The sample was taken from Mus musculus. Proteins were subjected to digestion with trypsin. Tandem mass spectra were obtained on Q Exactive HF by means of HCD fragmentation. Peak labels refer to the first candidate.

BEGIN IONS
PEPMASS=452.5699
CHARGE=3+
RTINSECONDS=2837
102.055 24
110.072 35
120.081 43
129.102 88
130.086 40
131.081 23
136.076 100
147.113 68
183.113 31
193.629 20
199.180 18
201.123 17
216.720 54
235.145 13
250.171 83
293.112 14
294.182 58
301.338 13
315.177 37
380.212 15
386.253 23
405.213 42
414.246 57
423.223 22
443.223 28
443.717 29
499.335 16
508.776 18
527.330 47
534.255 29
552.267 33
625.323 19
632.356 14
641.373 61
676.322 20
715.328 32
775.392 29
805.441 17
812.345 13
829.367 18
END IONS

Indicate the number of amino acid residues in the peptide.
Residue count: 11.

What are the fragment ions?
y1 147.113, y2 294.182, y3 423.223, y4 552.267, y5 715.328, y6 829.367, b3 315.177, b4 414.246, b5 527.330, b6 641.373, y1-H2O 129.102, y1-NH3 130.086, y3-H2O 405.213, y4-H2O 534.255, y6-NH3 812.345, a2 131.081, a4 386.253, a5 499.335, internal YE 293.112, imm E 102.055, imm F 120.081, imm Y 136.076

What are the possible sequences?
SARVINYEEFK (0.99)

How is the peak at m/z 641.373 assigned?
You are looking at b6 at m/z 641.373, which corresponds to the first 6 residues (SARVIN), charge 1+.

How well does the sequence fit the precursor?
Using the theoretical m/z of 452.5700, one obtains an error of -0.2 ppm.